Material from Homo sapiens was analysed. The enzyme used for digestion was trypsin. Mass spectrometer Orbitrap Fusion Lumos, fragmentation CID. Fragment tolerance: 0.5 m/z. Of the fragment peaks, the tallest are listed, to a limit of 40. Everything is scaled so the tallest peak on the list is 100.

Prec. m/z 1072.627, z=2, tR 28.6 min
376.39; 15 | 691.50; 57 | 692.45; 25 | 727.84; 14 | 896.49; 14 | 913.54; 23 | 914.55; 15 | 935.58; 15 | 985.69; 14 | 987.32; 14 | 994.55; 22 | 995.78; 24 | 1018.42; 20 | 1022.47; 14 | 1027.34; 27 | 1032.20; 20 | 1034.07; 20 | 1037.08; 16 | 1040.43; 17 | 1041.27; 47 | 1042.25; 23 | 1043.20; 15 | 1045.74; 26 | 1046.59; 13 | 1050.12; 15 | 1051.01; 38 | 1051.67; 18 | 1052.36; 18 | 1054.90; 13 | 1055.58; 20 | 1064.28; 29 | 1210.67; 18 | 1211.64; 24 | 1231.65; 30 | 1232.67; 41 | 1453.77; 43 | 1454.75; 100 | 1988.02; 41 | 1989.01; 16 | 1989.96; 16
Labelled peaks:
- y1 +K[+229.1629], 376.39
- y4 +LTT, 691.50
- y9, 1231.65
- b6, 913.54
- b9 +PAE, 1210.67
- b11 +QD, 1453.77
- b6-17, 896.49
- y4 M+1, 692.45
- b6 M+1, 914.55
ID: [+229.1629]-ALRETLPAEQDLTTK[+229.1629]
ID confidence: highly likely
PTMs: a TMT 6/10/11-plex tag on the N-terminus and a TMT 6/10/11-plex tag on K15
Elemental formula: C88[13C]8H164N22[15N]2O30
Species: Homo sapiens
Observed mass: 2143.239 Da
Order taken from the database: A1-L6, P7-E9, Q10-D11, L12-T14